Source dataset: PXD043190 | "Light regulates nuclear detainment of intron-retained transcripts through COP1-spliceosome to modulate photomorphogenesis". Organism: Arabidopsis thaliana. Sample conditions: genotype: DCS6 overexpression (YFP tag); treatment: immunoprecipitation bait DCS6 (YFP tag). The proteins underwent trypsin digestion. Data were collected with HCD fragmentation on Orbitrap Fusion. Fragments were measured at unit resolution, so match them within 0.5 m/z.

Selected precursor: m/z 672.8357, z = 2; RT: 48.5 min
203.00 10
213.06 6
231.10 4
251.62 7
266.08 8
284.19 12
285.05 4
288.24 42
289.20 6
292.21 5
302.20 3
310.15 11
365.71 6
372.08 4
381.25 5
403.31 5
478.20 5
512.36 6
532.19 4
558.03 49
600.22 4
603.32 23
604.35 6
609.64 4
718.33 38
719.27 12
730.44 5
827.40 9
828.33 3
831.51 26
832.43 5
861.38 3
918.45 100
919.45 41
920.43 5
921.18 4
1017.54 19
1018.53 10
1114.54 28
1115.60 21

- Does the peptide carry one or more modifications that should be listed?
  Nope.

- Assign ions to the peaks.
  288.24 (y2), 403.31 (y3), 532.19 (y4), 603.32 (y5), 718.33 (y6), 831.51 (y7), 918.45 (y8), 1017.54 (y9), 1114.54 (y10), 558.03 (y10^2), 231.10 (b2), 213.06 (b2-H2O), 310.15 (b3-H2O), 203.00 (a2), 604.35 (y5 isotope), 719.27 (y6 isotope), 832.43 (y7 isotope), 919.45 (y8 isotope), 1018.53 (y9 isotope), 1115.60 (y10 isotope)

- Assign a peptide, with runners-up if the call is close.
  ETPVSLDAEDIR
Confidence: 99%

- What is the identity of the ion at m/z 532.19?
  m/z 532.19, ion y4, the last 4 residues (EDIR), charge 1+.

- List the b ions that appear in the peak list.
  b2.